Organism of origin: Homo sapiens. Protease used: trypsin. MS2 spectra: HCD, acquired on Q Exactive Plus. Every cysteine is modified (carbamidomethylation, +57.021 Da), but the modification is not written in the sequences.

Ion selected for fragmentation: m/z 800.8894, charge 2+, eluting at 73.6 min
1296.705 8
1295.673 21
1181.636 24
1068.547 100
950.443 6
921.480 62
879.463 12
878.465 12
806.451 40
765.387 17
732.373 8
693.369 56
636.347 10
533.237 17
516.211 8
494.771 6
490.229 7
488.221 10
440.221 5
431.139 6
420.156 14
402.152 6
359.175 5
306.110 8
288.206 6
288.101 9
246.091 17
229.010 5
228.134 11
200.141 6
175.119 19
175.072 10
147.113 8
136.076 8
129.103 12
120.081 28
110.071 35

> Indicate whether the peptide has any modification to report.
No reportable modification.

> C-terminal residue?
Arginine [R].

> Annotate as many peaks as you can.
- 1068.547: y9
- 921.480: y8
- 693.369: y6
- 806.451: y7
- 120.081: Imm-F
- 1181.636: y10
- 1295.673: y11
- 175.119: y1
- 533.237: b5
- 246.091: internal MN
- 420.156: b4
- 228.134: internal NL
- 175.072: b2
- 636.347: y5
- 288.101: b3-H2O
- 136.076: Imm-Y
- 306.110: b3
- 516.211: b5-NH3
- 490.229: internal NLFD
- 288.206: y2
- 200.141: internal NL-CO
- 359.175: internal MNL

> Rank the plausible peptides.
SSMNLFDLGGQYLR
Confidence: 0.99
Alternative assignments: n/a

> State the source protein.
Poly(U)-binding-splicing factor PUF60 (PUF60, Q9UHX1), residues 285 to 298.

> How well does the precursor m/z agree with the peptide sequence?
That is an error of -4.5 ppm, since the calculated m/z is 800.8930.

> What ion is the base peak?
That peak, m/z 1068.547, is y9: the last 9 residues (FDLGGQYLR), charge 1+.